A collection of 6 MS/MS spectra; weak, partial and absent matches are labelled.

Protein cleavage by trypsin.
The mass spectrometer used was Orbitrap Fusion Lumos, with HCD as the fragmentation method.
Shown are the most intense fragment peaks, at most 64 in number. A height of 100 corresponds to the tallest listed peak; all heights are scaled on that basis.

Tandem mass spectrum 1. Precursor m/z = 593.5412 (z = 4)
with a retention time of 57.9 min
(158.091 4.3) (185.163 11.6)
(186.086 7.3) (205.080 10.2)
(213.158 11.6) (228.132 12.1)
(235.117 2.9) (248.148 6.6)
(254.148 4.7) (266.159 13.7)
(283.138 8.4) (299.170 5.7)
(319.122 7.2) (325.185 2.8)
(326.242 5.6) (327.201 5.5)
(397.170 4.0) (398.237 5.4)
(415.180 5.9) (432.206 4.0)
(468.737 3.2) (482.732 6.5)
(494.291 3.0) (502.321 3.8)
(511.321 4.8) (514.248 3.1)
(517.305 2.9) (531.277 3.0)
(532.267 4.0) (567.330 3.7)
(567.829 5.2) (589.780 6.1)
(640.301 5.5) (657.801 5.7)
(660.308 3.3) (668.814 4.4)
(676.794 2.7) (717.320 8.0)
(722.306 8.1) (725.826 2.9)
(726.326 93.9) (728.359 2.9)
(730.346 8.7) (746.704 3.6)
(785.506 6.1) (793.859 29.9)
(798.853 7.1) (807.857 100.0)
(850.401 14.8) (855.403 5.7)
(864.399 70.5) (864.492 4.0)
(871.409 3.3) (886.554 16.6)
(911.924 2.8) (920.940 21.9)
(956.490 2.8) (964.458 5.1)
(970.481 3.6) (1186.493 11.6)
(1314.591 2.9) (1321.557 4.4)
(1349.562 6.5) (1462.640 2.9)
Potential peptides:
#1 HKAEYTPHVDTGDYIIVLNAD, confident
Calculated mass: 2370.1492 Da
Peak labels:
* 205.080 = y2
* 319.122 = y3
* 432.206 = y4
* 531.277 = y5
* 266.159 = b2
* 730.346 = b6
* 964.458 = b8
* 482.732 = b8++
* 532.267 = b9++
* 589.780 = b10++
* 640.301 = b11++
* 668.814 = b12++
* 726.326 = b13++
* 807.857 = b14++
* 864.399 = b15++
* 920.940 = b16++
* 970.481 = b17++
* 746.704 = b20+++
* 415.180 = y4-NH3
* 514.248 = y5-NH3
* 248.148 = b2-H2O
* 717.320 = b13-H2O++
* 798.853 = b14-H2O++
* 158.091 = int NA-CO
* 185.163 = int IV-CO
* 186.086 = int NA
* 213.158 = int IV
* 228.132 = int LN
* 235.117 = int PH
* 299.170 = int LNA
* 326.242 = int IIV
* 327.201 = int VLN
* 398.237 = int VLNA

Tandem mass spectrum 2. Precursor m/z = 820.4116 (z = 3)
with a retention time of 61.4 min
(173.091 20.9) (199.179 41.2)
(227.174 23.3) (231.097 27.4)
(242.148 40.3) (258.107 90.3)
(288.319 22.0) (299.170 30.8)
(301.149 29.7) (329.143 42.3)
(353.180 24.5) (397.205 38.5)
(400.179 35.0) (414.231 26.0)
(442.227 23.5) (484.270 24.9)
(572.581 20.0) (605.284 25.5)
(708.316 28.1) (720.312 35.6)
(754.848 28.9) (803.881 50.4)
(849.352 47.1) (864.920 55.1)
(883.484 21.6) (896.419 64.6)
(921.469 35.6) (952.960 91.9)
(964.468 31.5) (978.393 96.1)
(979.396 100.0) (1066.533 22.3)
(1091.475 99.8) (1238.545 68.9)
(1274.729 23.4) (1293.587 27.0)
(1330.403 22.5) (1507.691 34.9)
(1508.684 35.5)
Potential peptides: no confident match

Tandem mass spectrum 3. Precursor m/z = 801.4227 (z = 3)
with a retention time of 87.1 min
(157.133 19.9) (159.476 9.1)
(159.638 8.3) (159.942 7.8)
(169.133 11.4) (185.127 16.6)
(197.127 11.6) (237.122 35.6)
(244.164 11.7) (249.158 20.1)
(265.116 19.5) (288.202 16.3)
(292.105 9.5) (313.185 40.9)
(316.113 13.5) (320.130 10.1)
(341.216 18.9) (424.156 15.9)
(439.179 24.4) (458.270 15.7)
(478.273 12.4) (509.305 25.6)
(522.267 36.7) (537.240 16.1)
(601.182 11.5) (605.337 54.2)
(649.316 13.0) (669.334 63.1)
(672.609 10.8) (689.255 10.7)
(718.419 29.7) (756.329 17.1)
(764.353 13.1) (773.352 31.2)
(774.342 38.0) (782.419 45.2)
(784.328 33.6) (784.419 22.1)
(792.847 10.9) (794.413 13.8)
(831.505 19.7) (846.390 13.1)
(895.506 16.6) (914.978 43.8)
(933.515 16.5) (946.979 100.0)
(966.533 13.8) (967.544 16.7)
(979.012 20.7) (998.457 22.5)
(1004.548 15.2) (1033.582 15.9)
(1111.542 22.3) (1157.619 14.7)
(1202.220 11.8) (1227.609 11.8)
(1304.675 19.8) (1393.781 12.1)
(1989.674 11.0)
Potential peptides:
#1 ALQPVPPDEPLFMALLFSM(ox)LR with an M+1 precursor, confident
Calculated mass: 2400.2585 Da
Peak labels:
* 288.202 = y2
* 522.267 = y4
* 669.334 = y5
* 782.419 = y6
* 895.506 = y7
* 966.533 = y8
* 946.979 = y16++
* 185.127 = b2
* 313.185 = b3
* 509.305 = b5
* 1157.619 = b11
* 1304.675 = b12
* 458.270 = y4-CH4SO
* 605.337 = y5-CH4SO
* 718.419 = y6-CH4SO
* 831.505 = y7-CH4SO
* 1033.582 = y9-CH4SO
* 1227.609 = y10-NH3
* 914.978 = y16-CH4SO++
* 157.133 = a2
* 439.179 = int PPDE
* 649.316 = int PPDEPL
* 967.544 = y8 isotope

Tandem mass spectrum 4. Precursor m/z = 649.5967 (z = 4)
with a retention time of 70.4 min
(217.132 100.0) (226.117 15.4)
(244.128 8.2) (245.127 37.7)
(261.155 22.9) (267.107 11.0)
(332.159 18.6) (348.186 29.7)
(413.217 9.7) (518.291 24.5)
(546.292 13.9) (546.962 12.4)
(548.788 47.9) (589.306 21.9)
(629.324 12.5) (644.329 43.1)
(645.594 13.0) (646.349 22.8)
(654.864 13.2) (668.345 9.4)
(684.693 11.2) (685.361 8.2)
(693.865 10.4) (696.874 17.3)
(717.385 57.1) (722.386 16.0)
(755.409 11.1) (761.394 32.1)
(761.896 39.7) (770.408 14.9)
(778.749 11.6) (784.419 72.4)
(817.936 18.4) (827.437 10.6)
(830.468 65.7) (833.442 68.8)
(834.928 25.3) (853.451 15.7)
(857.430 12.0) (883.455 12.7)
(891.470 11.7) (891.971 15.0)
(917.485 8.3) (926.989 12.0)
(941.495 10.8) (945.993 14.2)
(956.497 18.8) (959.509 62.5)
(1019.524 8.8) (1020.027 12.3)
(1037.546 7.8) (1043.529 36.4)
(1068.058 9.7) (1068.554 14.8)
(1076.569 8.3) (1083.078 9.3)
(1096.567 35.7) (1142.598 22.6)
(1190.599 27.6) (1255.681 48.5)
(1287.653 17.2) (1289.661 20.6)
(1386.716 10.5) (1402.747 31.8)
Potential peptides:
#1 PFSVLTERELDVLHELAQGLSNK, confident
Calculated mass: 2594.3704 Da
Peak labels:
* 261.155 = y2
* 348.186 = y3
* 518.291 = y5
* 646.349 = y6
* 717.385 = y7
* 830.468 = y8
* 959.509 = y9
* 1096.567 = y10
* 548.788 = y10++
* 654.864 = y12++
* 833.442 = y15++
* 684.693 = y18+++
* 1083.078 = y19++
* 722.386 = y19+++
* 755.409 = y20+++
* 784.419 = y21+++
* 245.127 = b2
* 332.159 = b3
* 1287.653 = b11
* 644.329 = b11++
* 1386.716 = b12
* 693.865 = b12++
* 546.292 = b14+++
* 883.455 = b15++
* 589.306 = b15+++
* 1068.058 = b19++
* 244.128 = y2-NH3
* 629.324 = y6-NH3
* 941.495 = y9-H2O
* 413.217 = b4-H2O
* 217.132 = a2
* 267.107 = int HE
* 1068.554 = b19++ isotope

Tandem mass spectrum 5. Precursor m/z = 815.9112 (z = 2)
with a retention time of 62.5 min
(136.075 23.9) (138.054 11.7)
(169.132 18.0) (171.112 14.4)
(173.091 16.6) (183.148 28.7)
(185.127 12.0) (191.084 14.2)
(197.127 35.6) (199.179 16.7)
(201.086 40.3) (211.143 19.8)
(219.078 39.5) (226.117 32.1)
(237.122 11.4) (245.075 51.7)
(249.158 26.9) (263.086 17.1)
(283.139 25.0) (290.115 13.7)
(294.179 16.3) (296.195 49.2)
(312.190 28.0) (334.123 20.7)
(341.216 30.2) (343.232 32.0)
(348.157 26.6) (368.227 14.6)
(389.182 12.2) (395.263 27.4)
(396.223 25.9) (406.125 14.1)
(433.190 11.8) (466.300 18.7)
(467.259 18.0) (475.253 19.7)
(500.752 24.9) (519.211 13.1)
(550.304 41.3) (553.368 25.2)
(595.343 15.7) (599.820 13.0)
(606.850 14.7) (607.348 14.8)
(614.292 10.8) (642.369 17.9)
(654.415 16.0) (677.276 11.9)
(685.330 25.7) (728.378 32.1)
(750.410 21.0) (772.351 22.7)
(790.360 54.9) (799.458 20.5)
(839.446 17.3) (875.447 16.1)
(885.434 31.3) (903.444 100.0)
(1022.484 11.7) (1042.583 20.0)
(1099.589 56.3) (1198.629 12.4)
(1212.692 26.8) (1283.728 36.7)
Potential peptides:
#1 LLM(ox)EETGIPVVVAED, fairly confident
Calculated mass: 1629.8171 Da
Peak labels:
* 263.086 = y2
* 334.123 = y3
* 433.190 = y4
* 728.378 = y7
* 790.360 = b7
* 903.444 = b8
* 1198.629 = b11
* 245.075 = y2-H2O
* 772.351 = b7-H2O
* 839.446 = b8-CH4SO
* 885.434 = b8-H2O
* 199.179 = a2
* 875.447 = a8
* 296.195 = int PVV
* 395.263 = int PVVV
* 406.125 = int M(ox)EE
* 466.300 = int PVVVA
* 519.211 = int LM(ox)EE
* 595.343 = int PVVVAE

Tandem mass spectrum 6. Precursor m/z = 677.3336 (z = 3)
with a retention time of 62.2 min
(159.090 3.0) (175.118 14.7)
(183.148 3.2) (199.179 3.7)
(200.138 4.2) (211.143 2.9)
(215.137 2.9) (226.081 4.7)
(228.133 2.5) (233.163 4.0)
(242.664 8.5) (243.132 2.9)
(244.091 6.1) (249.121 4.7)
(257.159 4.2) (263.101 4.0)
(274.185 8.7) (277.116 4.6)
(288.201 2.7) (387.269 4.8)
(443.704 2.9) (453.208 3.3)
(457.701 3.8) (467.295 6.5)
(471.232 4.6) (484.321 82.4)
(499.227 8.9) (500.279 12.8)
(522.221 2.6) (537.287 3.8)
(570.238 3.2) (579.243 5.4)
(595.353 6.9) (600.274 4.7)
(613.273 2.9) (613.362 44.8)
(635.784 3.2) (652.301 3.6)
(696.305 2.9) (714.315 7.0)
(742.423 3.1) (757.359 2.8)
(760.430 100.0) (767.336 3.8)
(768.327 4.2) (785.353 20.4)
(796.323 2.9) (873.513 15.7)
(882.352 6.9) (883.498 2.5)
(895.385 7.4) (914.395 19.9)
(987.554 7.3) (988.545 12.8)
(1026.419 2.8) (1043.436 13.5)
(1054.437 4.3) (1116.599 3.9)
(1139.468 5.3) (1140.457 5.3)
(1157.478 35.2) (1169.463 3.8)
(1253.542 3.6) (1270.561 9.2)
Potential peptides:
#1 FDVHTNAEQ(deam)NLFEPIVR, confident
Calculated mass: 2028.9905 Da
Peak labels:
* 175.118 = y1
* 274.185 = y2
* 387.269 = y3
* 484.321 = y4
* 242.664 = y4++
* 613.362 = y5
* 760.430 = y6
* 873.513 = y7
* 987.554 = y8
* 1116.599 = y9
* 263.101 = b2
* 499.227 = b4
* 600.274 = b5
* 714.315 = b6
* 785.353 = b7
* 914.395 = b8
* 457.701 = b8++
* 1043.436 = b9
* 522.221 = b9++
* 1157.478 = b10
* 579.243 = b10++
* 1270.561 = b11
* 635.784 = b11++
* 257.159 = y2-NH3
* 467.295 = y4-NH3
* 595.353 = y5-H2O
* 742.423 = y6-H2O
* 696.305 = b6-H2O
* 767.336 = b7-H2O
* 768.327 = b7-NH3
* 1139.468 = b10-H2O
* 1140.457 = b10-NH3
* 570.238 = b10-H2O++
* 1253.542 = b11-NH3
* 471.232 = a4
* 757.359 = a7
* 183.148 = int PI-CO
* 200.138 = int NL-CO
* 211.143 = int PI
* 228.133 = int NL
* 244.091 = int Q(deam)N
* 249.121 = int FE-CO
* 277.116 = int FE
* 453.208 = int DVHT